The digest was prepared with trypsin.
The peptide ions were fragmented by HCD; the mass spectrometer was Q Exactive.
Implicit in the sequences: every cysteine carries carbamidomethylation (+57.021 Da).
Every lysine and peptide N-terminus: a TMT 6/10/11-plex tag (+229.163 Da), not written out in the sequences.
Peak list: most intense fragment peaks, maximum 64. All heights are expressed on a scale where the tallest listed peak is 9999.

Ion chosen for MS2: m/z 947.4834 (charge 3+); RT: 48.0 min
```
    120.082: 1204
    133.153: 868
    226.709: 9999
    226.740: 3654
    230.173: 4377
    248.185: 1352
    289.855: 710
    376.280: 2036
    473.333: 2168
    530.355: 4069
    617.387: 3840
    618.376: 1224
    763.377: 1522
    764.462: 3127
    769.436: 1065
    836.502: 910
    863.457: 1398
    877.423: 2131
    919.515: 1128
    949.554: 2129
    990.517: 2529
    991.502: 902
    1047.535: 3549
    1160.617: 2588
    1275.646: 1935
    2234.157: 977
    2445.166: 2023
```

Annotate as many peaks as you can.
- 230.173: intact tag
- 530.355: y3+
- 617.387: y4+
- 1047.535: b7+
- 764.462: y5+
- 1160.617: b8+
- 990.517: b6+
- 473.333: y2+
- 877.423: b5+
- 949.554: y7+
- 376.280: y1+
- 1275.646: b9+
- 763.377: b4+
- 120.082: immonium F

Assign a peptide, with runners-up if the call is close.
LMCENLGLDQEDIMNAFSGPK, 99%

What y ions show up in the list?
y1, y2, y3, y4, y5 and y7.

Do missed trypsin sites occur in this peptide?
Missed sites: 0.

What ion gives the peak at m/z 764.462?
You are looking at y5+ at m/z 764.462, which corresponds to the last 5 residues (FSGPK), charge 1+.

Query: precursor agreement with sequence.
The theoretical m/z is 947.4726, which gives an error of +11.4 ppm.